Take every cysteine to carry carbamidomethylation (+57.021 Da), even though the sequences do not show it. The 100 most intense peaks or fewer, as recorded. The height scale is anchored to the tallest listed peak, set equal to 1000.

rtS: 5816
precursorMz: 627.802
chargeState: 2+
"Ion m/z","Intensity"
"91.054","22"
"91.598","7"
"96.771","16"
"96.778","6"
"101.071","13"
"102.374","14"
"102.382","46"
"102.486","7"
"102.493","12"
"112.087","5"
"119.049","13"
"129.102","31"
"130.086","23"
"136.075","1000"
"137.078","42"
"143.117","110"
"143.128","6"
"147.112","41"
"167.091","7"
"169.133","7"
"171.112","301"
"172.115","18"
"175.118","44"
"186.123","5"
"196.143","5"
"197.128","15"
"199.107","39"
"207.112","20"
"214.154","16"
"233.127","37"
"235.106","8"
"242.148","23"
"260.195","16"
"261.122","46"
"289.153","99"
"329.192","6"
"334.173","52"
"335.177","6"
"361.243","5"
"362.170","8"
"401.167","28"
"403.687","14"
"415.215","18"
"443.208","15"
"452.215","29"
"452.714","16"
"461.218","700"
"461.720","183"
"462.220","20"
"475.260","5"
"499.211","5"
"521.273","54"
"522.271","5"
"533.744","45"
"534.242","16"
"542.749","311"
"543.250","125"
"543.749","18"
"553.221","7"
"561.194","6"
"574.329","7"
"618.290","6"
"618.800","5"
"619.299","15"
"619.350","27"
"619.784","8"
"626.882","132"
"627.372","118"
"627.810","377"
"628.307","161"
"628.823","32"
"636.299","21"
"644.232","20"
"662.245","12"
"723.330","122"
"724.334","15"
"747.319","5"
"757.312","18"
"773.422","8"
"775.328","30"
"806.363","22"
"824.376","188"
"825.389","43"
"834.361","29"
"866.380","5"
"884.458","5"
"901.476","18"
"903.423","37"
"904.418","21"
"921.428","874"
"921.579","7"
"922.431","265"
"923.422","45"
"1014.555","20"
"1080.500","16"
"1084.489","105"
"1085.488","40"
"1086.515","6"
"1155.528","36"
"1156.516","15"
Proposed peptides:
#1 VAYPTSDCTIK (prob. 99%)
PTMs: only the fixed ones
Elemental formula: C54H87N13O19S
Matched intensity: 76%
Backbone bonds with an ion: 10 of 10
Order not shown by the fragments: none
Identified fragments:
129.102 y1-H2O
130.086 y1-NH3
136.075 Imm-Y
137.078 Imm-Y 13C
143.117 a2
147.112 y1
171.112 b2
172.115 b2 13C
199.107 int. PT
207.112 int. AY-CO
233.127 int. YP-CO
235.106 int. AY
260.195 y2
261.122 int. YP
334.173 b3
335.177 b3 13C
361.243 y3
362.170 y6^2
401.167 int. PTSD
403.687 y7-H2O^2
452.215 y8-H2O^2
452.714 y8-H2O^2 13C
461.218 y8^2
461.720 y8^2 13C
462.220 y8^2 13C2
521.273 y4
533.744 y9-H2O^2
534.242 y9-H2O^2 13C
542.749 y9^2
543.250 y9^2 13C
543.749 y9^2 13C2
561.194 int. PTSDC
618.290 y5-H2O
618.800 precursor-H2O^2
619.299 b6
636.299 y5
662.245 int. PTSDCT
723.330 y6
724.334 y6 13C
806.363 y7-H2O
824.376 y7
903.423 y8-H2O
904.418 y8-H2O 13C
921.428 y8
922.431 y8 13C
1084.489 y9
1085.488 y9 13C
1155.528 y10

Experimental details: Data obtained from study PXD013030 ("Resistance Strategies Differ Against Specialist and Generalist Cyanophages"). The sample: organism: Synechococcus; treatment: cyanophage infection. Protein digestion was performed with trypsin. How were the spectra acquired? On Q Exactive, using HCD.